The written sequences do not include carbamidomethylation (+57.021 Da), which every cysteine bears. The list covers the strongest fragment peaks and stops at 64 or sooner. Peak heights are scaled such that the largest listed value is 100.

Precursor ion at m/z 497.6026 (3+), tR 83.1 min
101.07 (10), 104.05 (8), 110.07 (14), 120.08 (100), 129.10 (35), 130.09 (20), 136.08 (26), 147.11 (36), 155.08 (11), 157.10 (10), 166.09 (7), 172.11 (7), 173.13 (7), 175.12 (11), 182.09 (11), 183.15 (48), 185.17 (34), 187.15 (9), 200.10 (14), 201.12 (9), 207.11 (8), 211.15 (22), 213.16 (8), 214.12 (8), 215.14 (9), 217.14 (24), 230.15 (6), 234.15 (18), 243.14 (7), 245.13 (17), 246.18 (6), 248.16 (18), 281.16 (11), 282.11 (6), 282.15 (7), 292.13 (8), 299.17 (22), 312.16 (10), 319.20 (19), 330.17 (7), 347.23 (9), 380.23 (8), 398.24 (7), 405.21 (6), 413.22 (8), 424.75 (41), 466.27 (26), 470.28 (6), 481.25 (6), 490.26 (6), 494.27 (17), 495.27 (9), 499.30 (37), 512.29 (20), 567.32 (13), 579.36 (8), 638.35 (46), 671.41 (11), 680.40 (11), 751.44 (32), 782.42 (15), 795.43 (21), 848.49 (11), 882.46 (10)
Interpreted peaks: 147.11 [y1 +K]; 248.16 [y2 +T]; 319.20 [y3 +A]; 466.27 [y4 +F]; 579.36 [y5 +L]; 680.40 [y6 +T]; 795.43 [y7 +D]; 882.46 [y8 +S]; 490.26 [y9(2+) +P]; 200.10 [b2 +QA]; 299.17 [b3 +V]; 398.24 [b4 +V]; 512.29 [b5 +N]; 129.10 [y1-H2O]; 130.09 [y1-NH3]; 230.15 [y2-H2O]; 481.25 [y9-H2O(2+)]; 182.09 [b2-H2O]; 281.16 [b3-H2O]; 282.15 [b3-NH3]; 380.23 [b4-H2O]; 494.27 [b5-H2O]; 101.07 [a1]; 172.11 [a2]; 187.15 [internal TL-CO]; 214.12 [internal VN]; 215.14 [internal TL]; 312.16 [internal DTL-H2O]; 330.17 [internal DTL]; 120.08 [Imm-F]
First choice: QAVVNPSDTLFATK - 99%
Modified residues: none; Calculated mass: 1489.7777 Da; Source protein: Heat shock protein SSC1, mitochondrial (SSC1, P83784); Protein positions: 86-99
Probably co-isolated: FPIAGYLSK/2 at m/z 498.29, with 234.15 [y2]; 245.13 [b2]; 347.23 [y3]; 567.32 [y5]; 638.35 [y6]; 751.44 [y7]; 848.49 [y8]

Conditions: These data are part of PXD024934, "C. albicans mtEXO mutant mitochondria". Species sampled: Candida albicans. Digestion of the proteins employed trypsin. Peptides were fragmented with HCD and the spectra were recorded on LTQ Orbitrap Elite.